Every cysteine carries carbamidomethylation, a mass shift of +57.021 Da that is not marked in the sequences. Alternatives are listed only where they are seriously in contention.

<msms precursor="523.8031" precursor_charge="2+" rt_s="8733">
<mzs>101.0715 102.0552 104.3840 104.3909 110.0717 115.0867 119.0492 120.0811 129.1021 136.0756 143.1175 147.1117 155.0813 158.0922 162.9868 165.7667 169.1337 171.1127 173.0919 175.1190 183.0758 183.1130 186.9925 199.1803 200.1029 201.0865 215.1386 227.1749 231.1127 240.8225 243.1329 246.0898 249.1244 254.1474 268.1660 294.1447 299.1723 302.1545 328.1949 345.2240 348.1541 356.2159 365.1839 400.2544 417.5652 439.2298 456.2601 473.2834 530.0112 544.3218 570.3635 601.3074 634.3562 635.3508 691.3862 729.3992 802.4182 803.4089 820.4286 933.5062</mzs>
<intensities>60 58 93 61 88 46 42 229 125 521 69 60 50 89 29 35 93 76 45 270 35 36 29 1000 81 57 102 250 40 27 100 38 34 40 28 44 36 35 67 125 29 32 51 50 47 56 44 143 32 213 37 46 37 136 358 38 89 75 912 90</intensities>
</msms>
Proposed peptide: LIEFAQGLR
Est. probability: 0.99
Mods: none | Elemental formula: C48H79N13O13 | Mass error: -0.4 ppm | Intensity explained: 67% | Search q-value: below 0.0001 | Protein: 2-oxoacid:ferredoxin/flavodoxin oxidoreductase, gamma subunit (L490_4197, A0ABR4RHM2) | Position in protein: 332-340 | Stretches of unproven order: G7-L8
Assignments: 175.1190 -> y1 +R, 345.2240 -> y3 +GL, 473.2834 -> y4 +Q, 544.3218 -> y5 +A, 691.3862 -> y6 +F, 820.4286 -> y7 +E, 933.5062 -> y8 +I, 227.1749 -> b2 +LI, 356.2159 -> b3 +E, 158.0922 -> y1-NH3, 328.1949 -> y3-NH3, 456.2601 -> y4-NH3, 802.4182 -> y7-H2O, 803.4089 -> y7-NH3, 199.1803 -> a2, 143.1175 -> internal GL-CO, 171.1127 -> internal GL, 200.1029 -> internal AQ, 215.1386 -> internal IE-CO, 243.1329 -> internal IE, 299.1723 -> internal QGL, 348.1541 -> internal EFA, 101.0715 -> imm(Q), 102.0552 -> imm(E), 120.0811 -> imm(F)

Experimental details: Sample organism: Bordetella bronchiseptica. Sample conditions: material: cells; medium: Stainer-Scholte medium. enzyme=trypsin. Instrument | Q Exactive.